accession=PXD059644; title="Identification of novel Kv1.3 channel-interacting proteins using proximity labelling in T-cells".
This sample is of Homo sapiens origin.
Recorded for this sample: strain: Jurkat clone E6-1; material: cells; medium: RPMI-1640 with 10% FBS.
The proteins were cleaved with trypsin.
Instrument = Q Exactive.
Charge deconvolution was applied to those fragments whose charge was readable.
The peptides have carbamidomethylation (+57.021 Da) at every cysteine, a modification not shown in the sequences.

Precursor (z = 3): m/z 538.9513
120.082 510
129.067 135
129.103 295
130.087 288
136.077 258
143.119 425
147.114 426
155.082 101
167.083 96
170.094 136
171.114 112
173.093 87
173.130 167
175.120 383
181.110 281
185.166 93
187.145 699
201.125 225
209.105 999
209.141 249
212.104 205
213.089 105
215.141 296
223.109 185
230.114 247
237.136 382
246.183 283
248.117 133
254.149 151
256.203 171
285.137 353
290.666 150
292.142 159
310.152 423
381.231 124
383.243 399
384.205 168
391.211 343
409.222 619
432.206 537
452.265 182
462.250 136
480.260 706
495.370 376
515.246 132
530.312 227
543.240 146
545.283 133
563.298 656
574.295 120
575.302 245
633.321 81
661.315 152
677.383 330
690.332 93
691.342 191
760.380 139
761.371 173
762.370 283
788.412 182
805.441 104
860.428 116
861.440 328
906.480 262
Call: HATVATQTQFFHVK
Certainty: secure
Mods: none
Calculated mass: 1613.8314 Da
Error: +0.4 ppm
Bonds covered: 10 of 13
Observed mass: 1613.832 Da
Annotated peaks:
ion	m/z
y_1	147.114
y_2	246.183
y_3	383.243
y_4	530.312
y_5	677.383
y_6	805.441
b_2	209.105
b_3	310.152
b_4	409.222
b_5	480.260
y_1-H2O	129.103
y_1-NH3	130.087
y_6-NH3	788.412
b_3-H2O	292.142
b_4-H2O	391.211
b_5-H2O	462.250
b_6-H2O	563.298
a_2	181.110
a_5	452.265
int VA-CO	143.119
int AT-H2O	155.082
int VA	171.114
int AT	173.093
int TV-CO	173.130
int TV	201.125
int HV-CO	209.141
int TQ-H2O	212.104
int TQ	230.114
int HV	237.136
int FH	285.137
int FHV	384.205
int FFH	432.206
Imm-F	120.082